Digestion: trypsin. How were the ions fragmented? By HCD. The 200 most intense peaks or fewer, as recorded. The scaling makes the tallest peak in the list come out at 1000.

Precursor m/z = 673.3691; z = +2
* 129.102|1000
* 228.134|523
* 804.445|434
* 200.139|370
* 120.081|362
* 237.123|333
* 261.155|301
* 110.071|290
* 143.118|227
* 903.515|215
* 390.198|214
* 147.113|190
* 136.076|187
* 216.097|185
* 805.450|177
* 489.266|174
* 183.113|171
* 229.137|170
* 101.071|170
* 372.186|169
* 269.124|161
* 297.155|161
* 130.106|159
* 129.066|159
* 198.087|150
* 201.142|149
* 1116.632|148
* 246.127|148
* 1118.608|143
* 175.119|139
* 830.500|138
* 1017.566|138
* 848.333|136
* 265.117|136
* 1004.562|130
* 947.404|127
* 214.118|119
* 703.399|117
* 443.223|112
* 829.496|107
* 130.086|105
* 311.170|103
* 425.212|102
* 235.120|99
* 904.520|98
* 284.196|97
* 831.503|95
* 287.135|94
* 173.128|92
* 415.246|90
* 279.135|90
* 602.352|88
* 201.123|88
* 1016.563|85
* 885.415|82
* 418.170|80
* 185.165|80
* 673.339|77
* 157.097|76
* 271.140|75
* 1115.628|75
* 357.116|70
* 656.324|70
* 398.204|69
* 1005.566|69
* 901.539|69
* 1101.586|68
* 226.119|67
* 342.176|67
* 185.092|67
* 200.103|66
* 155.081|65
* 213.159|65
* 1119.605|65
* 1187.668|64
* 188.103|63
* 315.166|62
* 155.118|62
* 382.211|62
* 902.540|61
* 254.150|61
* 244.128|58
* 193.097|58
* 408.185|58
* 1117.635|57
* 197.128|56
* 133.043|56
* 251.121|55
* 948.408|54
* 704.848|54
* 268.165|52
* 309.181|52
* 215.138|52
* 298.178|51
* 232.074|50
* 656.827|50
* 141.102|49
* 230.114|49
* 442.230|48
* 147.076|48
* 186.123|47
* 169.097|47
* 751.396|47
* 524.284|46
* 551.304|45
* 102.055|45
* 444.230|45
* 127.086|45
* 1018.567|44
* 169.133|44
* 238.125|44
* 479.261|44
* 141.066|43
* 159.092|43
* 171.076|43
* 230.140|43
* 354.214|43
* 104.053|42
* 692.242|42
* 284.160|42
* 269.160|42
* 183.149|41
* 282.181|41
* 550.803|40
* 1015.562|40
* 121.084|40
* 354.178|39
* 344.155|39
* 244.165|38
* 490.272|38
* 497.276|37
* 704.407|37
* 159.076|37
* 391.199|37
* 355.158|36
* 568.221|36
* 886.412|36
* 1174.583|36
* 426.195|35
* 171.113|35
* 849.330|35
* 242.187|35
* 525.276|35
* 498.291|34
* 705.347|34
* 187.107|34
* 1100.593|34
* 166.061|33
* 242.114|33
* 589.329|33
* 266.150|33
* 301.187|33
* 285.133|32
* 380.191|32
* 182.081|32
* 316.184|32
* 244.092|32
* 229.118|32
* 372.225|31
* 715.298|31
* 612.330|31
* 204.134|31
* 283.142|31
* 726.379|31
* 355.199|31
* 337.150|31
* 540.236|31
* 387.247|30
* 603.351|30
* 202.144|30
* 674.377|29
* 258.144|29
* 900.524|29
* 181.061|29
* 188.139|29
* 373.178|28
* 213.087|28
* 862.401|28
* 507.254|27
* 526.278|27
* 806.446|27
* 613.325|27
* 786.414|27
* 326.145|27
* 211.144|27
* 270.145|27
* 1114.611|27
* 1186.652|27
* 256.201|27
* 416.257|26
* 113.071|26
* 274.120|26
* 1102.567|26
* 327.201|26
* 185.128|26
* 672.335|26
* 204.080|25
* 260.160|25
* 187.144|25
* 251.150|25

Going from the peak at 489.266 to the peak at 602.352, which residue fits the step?
A difference of 113.086 is observed; it matches leucine or isoleucine (L/I), residue mass 113.084.

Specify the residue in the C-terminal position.
K, that is, lysine.

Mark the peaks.
m/z 101.071: a2
m/z 102.055: E immonium
m/z 129.066: b2
m/z 129.102: y1-H2O
m/z 130.086: y1-NH3
m/z 130.106: y1-H2O iso1
m/z 147.113: y1
m/z 200.139: a3
m/z 228.134: b3
m/z 229.137: b3 iso1
m/z 230.140: b3 iso2
m/z 244.128: y2-NH3
m/z 261.155: y2
m/z 271.140: internal GVN
m/z 297.155: internal VNT-H2O
m/z 298.178: internal TTL-H2O
m/z 315.166: internal VNT
m/z 316.184: internal TTL
m/z 342.176: b4
m/z 372.186: y3-H2O
m/z 390.198: y3
m/z 391.199: y3 iso1
m/z 425.212: b5-H2O
m/z 426.195: b5-NH3
m/z 443.223: b5
m/z 444.230: b5 iso1
m/z 489.266: y4
m/z 490.272: y4 iso1
m/z 524.284: b6-H2O
m/z 550.803: y10-H2O++
m/z 551.304: y10-H2O++ iso1
m/z 602.352: y5
m/z 603.351: y5 iso1
m/z 703.399: y6
m/z 704.407: y6 iso1
m/z 726.379: b8-H2O
m/z 804.445: y7
m/z 805.450: y7 iso1
m/z 806.446: y7 iso2
m/z 903.515: y8
m/z 904.520: y8 iso1
m/z 1004.562: y9
m/z 1005.566: y9 iso1
m/z 1100.593: y10-H2O
m/z 1101.586: y10-NH3
m/z 1118.608: y10
m/z 1119.605: y10 iso1

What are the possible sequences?
- AGVNTVTTLVENK - 0.99

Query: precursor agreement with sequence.
The calculated value is m/z 673.3697, and the resulting error is -0.9 ppm.